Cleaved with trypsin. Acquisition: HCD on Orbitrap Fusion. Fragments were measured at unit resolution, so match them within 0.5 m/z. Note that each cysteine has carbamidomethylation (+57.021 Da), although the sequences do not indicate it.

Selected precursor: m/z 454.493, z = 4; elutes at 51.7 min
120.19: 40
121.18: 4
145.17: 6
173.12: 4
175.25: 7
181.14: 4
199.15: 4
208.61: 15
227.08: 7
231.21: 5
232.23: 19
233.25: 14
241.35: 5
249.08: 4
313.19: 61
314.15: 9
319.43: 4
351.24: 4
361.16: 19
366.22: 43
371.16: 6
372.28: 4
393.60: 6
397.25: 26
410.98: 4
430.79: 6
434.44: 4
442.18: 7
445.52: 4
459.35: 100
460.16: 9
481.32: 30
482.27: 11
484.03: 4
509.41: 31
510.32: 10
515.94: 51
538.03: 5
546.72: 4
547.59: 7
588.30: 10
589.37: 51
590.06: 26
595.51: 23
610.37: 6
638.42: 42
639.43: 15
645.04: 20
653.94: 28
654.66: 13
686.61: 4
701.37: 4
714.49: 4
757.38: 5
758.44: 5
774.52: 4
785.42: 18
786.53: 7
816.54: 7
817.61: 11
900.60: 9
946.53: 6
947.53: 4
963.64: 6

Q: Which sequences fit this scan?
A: RVGPVEFLGEVRDEGR
Est. probability: 99%

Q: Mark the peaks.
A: {"y1": 175.25, "y2": 232.23, "y3": 361.16, "y3^2": 181.14, "y6^2": 366.22, "y8^2": 459.35, "y9^2": 515.94, "y10^2": 589.37, "y11^2": 653.94, "b3": 313.19, "b5": 509.41, "b6": 638.42, "b7": 785.42, "y11-H2O^2": 645.04, "a5": 481.32, "a6": 610.37, "immonium F": 120.19, "b5 13C": 510.32, "b6 13C": 639.43, "b7 13C": 786.53}

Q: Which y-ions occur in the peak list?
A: y1, y2, y3, y6, y8, y9, y10 and y11.